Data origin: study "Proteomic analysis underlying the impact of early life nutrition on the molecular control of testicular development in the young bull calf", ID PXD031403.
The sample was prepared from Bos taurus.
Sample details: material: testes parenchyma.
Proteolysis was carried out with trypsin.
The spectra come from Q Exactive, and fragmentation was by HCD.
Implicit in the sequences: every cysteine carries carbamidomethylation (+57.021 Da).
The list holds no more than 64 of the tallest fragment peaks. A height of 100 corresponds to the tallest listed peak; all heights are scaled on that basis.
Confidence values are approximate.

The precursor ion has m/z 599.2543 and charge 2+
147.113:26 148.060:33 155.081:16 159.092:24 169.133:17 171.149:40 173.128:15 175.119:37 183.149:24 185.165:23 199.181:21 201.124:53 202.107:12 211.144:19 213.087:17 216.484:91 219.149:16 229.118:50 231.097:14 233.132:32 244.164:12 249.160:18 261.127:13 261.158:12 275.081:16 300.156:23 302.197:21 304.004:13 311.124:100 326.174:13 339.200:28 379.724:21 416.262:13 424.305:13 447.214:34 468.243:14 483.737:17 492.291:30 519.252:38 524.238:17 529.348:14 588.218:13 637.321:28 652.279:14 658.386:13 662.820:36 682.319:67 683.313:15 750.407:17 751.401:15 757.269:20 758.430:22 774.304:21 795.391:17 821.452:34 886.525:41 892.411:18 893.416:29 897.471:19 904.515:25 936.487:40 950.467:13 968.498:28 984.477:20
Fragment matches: 311.124 = y2; 148.060 = y1; 159.092 = Imm-W; 774.304 = b6; 757.269 = b6-NH3; 275.081 = b2; 588.218 = b5
Peptide: NCAQNWIYE (90%)
Mods: only the fixed ones
Chemical formula: C52H72N14O17S
Calculated mass: 1196.4921 Da
Mass error: +1.7 ppm
Matched intensity: 14%
Bonds covered: 5 of 8
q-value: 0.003
Protein: Nucleoside diphosphate kinase (NME1, A1A4N9)
Location: 144-152
Taxon: Bos taurus
Order taken from the database: N1-C2, A3-N5
Another precursor seems to contribute: VEAFLITM[Oxidation]EK/2 at m/z 598.82, with 147.113 = y1; 229.118 = b2; 300.156 = b3; 524.238 = y4; 637.321 = y5; 750.407 = y6; 897.471 = y7